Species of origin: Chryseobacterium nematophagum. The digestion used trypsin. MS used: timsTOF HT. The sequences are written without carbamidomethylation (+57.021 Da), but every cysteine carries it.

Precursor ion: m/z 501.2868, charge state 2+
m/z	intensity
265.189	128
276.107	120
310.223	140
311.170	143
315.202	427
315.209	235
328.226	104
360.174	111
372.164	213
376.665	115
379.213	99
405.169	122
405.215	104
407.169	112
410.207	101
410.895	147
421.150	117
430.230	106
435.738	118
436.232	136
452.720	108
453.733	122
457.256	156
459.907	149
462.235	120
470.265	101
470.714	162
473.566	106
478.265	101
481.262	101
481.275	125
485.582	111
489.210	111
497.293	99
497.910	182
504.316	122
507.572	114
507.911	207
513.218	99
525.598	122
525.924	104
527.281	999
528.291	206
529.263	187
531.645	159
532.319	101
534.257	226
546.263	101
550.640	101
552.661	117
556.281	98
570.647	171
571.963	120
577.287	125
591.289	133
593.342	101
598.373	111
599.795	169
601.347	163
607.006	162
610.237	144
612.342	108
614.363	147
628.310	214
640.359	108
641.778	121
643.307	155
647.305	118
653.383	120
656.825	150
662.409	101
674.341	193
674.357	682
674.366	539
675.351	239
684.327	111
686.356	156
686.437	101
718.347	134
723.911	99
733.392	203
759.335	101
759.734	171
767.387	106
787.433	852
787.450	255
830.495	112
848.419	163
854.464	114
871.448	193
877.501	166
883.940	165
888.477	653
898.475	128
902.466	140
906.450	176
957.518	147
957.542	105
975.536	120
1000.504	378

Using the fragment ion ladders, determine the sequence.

In neutral form, the 2+ precursor at m/z 501.2868 has a mass of 1000.559 Da.

Beginning at water plus a proton (19.018), read the y ions from the C-terminus:
y(n) 315.202: +296.184 = a gap of unknown composition
y(n) 430.230: +115.028 = maybe D
y(n) 527.281: +97.051 = P
y(n) 674.357: +147.076 = F
y(n) 787.433: +113.076 = L/I
y(n) 888.477: +101.044 = T
From the last y ion up to MH+: 113.09 = L/I

Partial sequence: LTLFP<gap 115.028><gap 296.184>. L = Leu or Ile.

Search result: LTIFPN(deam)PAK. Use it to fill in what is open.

115.028 = N(deam) (calculated 115.027)
296.184 = PAK (calculated 296.185)
Its calculated mass is 1000.559 Da, and the precursor gives 1000.559.

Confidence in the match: 0.99
Fragment matches: 527.281 [y5+], 787.433 [y7+], 674.357 [y6+], 888.477 [y8+], 315.202 [y3+], 871.448 [y8-NH3+], 436.232 [y8-NH3++], 435.738 [y8-H2O++], 430.230 [y4+], 767.387 [b7-NH3+], 328.226 [b3+]